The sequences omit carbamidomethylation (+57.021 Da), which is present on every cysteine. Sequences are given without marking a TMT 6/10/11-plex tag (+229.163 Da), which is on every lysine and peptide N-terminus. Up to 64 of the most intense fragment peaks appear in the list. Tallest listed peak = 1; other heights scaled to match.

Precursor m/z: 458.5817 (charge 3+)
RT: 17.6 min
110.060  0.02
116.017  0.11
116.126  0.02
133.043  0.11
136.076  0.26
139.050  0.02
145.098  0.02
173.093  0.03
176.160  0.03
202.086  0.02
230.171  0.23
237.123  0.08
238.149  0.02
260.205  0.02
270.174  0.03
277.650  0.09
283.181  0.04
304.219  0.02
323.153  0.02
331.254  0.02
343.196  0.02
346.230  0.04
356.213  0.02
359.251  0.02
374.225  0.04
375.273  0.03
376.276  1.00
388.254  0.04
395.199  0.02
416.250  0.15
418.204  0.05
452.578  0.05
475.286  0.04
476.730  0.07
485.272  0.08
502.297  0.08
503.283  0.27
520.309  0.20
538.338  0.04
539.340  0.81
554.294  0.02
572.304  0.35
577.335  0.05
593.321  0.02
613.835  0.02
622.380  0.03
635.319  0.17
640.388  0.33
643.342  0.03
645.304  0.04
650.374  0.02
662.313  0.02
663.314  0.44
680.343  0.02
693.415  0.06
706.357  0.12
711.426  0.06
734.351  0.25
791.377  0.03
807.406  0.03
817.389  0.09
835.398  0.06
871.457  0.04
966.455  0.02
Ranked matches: {"WSCATYK": 0.99}
Modified residues: only the fixed ones
Calculated monoisotopic mass: 1372.7215 Da
Precursor mass error: +1.3 ppm
Bonds covered: 6 of 6
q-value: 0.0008
Neutral mass: 1372.723 Da
Labelled peaks:
110.060  0.02 = ?
116.017  0.11 = ?
116.126  0.02 = ?
133.043  0.11 = imm(C(cam))
136.076  0.26 = imm(Y)
139.050  0.02 = ?
145.098  0.02 = int(AT-28)
173.093  0.03 = int(AT)
176.160  0.03 = ?
202.086  0.02 = ?
230.171  0.23 = whole tag
237.123  0.08 = ?
238.149  0.02 = ?
260.205  0.02 = ?
270.174  0.03 = y2^2
277.650  0.09 = ?
283.181  0.04 = ?
304.219  0.02 = ?
323.153  0.02 = ?
331.254  0.02 = ?
343.196  0.02 = ?
346.230  0.04 = ?
356.213  0.02 = y4^2
359.251  0.02 = y1-17
374.225  0.04 = ?
375.273  0.03 = ?
376.276  1.00 = y1
388.254  0.04 = a1
395.199  0.02 = ?
416.250  0.15 = b1
418.204  0.05 = ?
452.578  0.05 = precursor-18^3
475.286  0.04 = a2
476.730  0.07 = ?
485.272  0.08 = b2-18
502.297  0.08 = ?
503.283  0.27 = b2
520.309  0.20 = ?
538.338  0.04 = ?
539.340  0.81 = y2
554.294  0.02 = ?
572.304  0.35 = ?
577.335  0.05 = ?
593.321  0.02 = ?
613.835  0.02 = ?
622.380  0.03 = y3-18
635.319  0.17 = a3
640.388  0.33 = y3
643.342  0.03 = ?
645.304  0.04 = b3-18
650.374  0.02 = ?
662.313  0.02 = ?
663.314  0.44 = b3
680.343  0.02 = ?
693.415  0.06 = y4-18
706.357  0.12 = a4
711.426  0.06 = y4
734.351  0.25 = b4
791.377  0.03 = ?
807.406  0.03 = a5
817.389  0.09 = b5-18
835.398  0.06 = b5
871.457  0.04 = y5
966.455  0.02 = ?

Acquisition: The sample comes from Chlamydomonas reinhardtii. Sample details: material: extracellular vesicles from culture medium. Digestion enzyme: trypsin. Instrument: Orbitrap Fusion, HCD.